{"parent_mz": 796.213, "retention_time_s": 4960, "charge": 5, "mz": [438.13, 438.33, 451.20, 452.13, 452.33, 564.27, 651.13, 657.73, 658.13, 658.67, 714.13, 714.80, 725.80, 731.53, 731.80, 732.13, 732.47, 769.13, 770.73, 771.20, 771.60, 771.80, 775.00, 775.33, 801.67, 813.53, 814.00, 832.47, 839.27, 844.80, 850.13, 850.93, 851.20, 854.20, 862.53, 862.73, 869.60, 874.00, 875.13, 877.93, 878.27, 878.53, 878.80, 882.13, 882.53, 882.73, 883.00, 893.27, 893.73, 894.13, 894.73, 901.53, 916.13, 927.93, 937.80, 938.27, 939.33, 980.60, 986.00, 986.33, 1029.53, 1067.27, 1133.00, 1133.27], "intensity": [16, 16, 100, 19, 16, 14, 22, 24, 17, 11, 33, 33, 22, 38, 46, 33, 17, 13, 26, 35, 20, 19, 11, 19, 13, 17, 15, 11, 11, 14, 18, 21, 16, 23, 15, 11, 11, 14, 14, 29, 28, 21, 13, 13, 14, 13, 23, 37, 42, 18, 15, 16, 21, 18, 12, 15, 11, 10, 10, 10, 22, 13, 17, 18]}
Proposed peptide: no peptide assigned
Precursor neutral mass: 3976.029 Da

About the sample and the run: This one is from Homo sapiens. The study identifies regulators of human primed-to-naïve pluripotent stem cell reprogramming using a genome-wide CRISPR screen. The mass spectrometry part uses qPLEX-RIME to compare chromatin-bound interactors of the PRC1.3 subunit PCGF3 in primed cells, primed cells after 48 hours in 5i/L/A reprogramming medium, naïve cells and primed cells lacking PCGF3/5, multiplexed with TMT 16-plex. Sample conditions: material: pluripotent stem cell chromatin; extract: anti-PCGF3+5 chromatin immunoprecipitation (RIME). Digested with trypsin. Which instrument and fragmentation? Orbitrap Fusion Lumos and CID. MS2 resolution: low (0.5 m/z tolerance).